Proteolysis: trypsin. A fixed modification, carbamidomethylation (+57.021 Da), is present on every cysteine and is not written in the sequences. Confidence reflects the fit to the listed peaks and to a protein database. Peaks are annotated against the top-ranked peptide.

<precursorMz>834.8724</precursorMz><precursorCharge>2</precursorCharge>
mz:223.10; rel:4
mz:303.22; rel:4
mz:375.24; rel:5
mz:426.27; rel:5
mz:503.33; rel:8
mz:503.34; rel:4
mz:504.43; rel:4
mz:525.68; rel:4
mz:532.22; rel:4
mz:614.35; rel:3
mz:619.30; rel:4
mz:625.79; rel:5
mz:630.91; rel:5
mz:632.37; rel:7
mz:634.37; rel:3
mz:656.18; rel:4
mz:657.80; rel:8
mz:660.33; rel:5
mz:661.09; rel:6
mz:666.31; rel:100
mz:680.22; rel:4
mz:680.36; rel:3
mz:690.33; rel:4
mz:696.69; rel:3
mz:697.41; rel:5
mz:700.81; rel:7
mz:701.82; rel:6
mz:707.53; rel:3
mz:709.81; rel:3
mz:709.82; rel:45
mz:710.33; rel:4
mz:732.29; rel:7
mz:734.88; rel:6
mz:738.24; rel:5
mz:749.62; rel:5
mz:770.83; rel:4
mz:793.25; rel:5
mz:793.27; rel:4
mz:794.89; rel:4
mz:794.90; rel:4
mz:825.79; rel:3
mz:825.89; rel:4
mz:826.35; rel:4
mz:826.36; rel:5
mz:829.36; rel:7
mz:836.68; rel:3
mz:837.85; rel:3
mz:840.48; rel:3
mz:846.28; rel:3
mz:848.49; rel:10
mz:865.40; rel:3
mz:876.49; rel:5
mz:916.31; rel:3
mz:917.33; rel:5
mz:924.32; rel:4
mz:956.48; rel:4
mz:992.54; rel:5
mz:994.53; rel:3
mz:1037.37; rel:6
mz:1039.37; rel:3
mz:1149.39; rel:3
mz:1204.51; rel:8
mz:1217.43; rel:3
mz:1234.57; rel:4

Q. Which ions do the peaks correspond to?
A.
m/z 223.10: a_2
m/z 303.22: y_2
m/z 503.33: y_4
m/z 632.37: y_5
m/z 657.80: y_10-17^2
m/z 666.31: y_10^2
m/z 700.81: y_11-18^2
m/z 709.82: y_11^2
m/z 793.25: b_6
m/z 826.35: p-17^2
m/z 876.49: y_7
m/z 1037.37: b_8
m/z 1234.57: y_9

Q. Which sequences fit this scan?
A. SYSPY[+79.9663]DMLESIRK
Confidence: confident, 99%

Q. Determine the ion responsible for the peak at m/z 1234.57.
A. m/z 1234.57 represents y_9, namely the last 9 residues (YDMLESIRK), charge 1+.